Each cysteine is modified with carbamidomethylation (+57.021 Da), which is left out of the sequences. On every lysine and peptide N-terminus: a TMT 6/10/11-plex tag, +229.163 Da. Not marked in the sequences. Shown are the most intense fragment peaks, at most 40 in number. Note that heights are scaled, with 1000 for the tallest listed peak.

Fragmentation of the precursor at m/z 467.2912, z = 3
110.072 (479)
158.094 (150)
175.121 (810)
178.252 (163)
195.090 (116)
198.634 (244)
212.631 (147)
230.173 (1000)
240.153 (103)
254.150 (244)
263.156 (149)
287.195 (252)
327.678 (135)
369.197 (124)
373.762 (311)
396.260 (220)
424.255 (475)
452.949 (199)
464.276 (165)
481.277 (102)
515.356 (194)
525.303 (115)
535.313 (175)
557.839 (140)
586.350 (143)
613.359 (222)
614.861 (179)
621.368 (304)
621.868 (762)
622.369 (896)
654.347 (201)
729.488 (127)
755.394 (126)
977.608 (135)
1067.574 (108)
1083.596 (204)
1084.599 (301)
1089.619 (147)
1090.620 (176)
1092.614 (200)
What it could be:
- GHTETLKR [secure, 99%]
Elemental formula: C55[13C]8H108N16[15N]2O17; Calculated monoisotopic mass: 1398.8349 Da; Intensity explained: 50%; Bond coverage: 6 of 7; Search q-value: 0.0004; Neutral mass: 1398.852 Da
Annotated peaks:
- imm(H), 110.072
- y1-NH3, 158.094
- y1, 175.121
- b2++, 212.631
- whole tag, 230.173
- b3-H2O++, 254.150
- b3++, 263.156
- b1, 287.195
- b4++, 327.678
- b5-H2O++, 369.197
- y4++, 373.762
- a2, 396.260
- b2, 424.255
- y2-NH3, 515.356
- b3, 525.303
- b4, 654.347
- y4-NH3, 729.488
- b5, 755.394

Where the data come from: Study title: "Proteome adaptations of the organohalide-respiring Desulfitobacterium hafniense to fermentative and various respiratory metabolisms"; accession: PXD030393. The material is from Desulfitobacterium hafniense DCB-2. Sample details: strain: DCB-2; material: cells; extract: OFF-Gel peptide fraction; fraction: 12. Cleaved with trypsin. Acquisition details: instrument Orbitrap Fusion Lumos, fragmentation HCD.